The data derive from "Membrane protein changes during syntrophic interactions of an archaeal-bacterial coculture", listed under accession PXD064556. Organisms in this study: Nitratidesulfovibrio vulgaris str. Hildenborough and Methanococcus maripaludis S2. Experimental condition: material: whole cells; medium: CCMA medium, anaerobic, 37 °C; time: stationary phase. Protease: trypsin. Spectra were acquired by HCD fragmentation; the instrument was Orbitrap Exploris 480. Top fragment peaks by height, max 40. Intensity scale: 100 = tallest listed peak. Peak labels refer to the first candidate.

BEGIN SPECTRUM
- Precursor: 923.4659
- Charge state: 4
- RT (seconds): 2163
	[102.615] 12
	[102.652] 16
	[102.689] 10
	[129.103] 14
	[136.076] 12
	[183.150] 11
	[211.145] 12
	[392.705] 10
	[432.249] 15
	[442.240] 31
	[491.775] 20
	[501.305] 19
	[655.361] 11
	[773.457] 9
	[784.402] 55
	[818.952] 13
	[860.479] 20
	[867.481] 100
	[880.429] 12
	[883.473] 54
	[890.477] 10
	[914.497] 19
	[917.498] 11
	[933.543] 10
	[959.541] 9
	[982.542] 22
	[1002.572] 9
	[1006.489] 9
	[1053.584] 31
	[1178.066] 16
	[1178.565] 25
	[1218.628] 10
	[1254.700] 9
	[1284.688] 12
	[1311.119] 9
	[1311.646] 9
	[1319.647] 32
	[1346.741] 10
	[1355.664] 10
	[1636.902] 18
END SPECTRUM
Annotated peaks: 432.249 = y4, 860.479 = y8, 959.541 = y9, 1218.628 = y12, 1006.489 = y21++, 1178.066 = y25++, 1319.647 = y28++, 655.361 = b6, 784.402 = b7, 392.705 = b7++, 883.473 = b8, 442.240 = b8++, 982.542 = b9, 491.775 = b9++, 1053.584 = b10, 129.103 = y1-H2O, 1311.119 = y28-NH3++, 1178.565 = y25++ M+1
Match: HVFSLAEVVAPSVGGQTPGHDAASASGSDVSDIIGEVK
Posterior probability: 90%
Modifications: none; Calculated mass: 3689.8173 Da; Intensity explained: 53%; Backbone bonds with an ion: 11 of 37; Protein: Zinc finger/thioredoxin putative domain-containing protein (DVU_1589, Q72BP5); Measured neutral mass: 3689.834 Da; Residues the ladder does not order: H1-A6, P11-V13, G14-T17, P18-S26, G27-D29, S31-I34, G35-K38